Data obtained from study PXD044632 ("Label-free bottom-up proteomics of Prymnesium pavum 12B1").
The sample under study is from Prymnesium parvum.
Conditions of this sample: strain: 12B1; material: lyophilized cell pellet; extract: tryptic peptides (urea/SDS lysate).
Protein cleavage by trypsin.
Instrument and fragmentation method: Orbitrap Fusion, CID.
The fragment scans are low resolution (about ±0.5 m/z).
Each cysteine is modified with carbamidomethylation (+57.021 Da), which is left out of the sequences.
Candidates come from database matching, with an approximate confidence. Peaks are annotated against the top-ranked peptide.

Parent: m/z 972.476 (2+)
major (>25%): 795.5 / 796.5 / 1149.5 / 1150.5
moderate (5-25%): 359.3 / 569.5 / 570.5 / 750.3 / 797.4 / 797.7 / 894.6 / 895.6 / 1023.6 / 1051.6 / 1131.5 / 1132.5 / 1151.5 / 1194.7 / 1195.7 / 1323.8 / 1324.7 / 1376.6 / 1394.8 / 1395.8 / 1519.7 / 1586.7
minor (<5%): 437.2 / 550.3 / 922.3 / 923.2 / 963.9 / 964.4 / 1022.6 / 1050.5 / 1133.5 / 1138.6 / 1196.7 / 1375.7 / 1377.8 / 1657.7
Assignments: 359.3 y3 +AIR | 569.5 y5 +PL | 795.5 y7 +PE | 894.6 y8 +V | 1022.6 y9 +Q | 1194.7 y11 +GD | 1323.8 y12 +E | 1394.8 y13 +A | 437.2 b3 +FCE | 550.3 b4 +I | 750.3 b6 +AE | 922.3 b8 +GD | 1050.5 b9 +Q | 1149.5 b10 +V | 1375.7 b12 +PE | 1131.5 b10-18 | 1132.5 b10-17 | 1133.5 b10-17 iso1
Putative peptide: FCEIAEGDQVPEPLAIR (prob. 99%)
Elemental formula: C85H134N22O28S | Intensity explained: 44% | Cleavages seen: 9 of 16 | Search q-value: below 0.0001 | Precursor neutral mass: 1942.937 Da | Residues the ladder does not order: F1-E3, G7-D8, P11-E12, P13-L14, A15-R17